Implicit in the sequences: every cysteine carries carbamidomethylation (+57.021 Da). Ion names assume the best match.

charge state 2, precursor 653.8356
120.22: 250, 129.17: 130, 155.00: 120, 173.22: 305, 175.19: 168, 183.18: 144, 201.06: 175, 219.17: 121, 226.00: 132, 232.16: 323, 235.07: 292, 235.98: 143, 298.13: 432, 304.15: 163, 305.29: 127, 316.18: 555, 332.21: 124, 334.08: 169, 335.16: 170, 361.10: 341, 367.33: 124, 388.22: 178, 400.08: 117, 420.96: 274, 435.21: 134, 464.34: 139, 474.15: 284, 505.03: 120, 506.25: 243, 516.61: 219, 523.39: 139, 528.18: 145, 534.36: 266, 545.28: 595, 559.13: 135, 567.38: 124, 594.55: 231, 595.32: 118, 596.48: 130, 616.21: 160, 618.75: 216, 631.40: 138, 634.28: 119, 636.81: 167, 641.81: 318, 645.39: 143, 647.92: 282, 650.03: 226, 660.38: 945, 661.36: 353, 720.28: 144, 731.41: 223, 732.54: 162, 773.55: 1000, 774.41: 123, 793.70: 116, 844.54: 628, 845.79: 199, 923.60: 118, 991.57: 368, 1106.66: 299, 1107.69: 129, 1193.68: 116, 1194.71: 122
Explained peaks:
- y7, 773.55
- y6, 660.38
- y8, 844.54
- y5, 545.28
- b3, 316.18
- b3-H2O, 298.13
- y9, 991.57
- y6+i, 661.36
- y3, 361.10
- y2, 232.16
- a2, 173.22
- y10, 1106.66
- y4, 474.15
- b5, 534.36
- immonium F, 120.22
- a5, 506.25
- b2, 201.06
- y1, 175.19
- b2-H2O, 183.18
- a4, 435.21
- y10+i, 1107.69
- y7+i, 774.41
- y11, 1193.68
Candidate: LSDFALDALEGR
Estimated probability: 99%
Not ruled out: n/a
Theoretical neutral mass: 1305.6565 Da; Bonds covered: 11 of 11; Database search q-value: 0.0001; Neutral mass: 1305.657 Da; Residues whose order the peaks leave open: none

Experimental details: organism=Methylorubrum extorquens PA1. Sample details: strain: PA1; material: bacterial cells; setting: in planta (Arabidopsis thaliana phyllosphere). The protease here was trypsin. Fragmentation: HCD; instrument: Orbitrap Fusion. Fragments were measured at unit resolution, so match them within 0.5 m/z.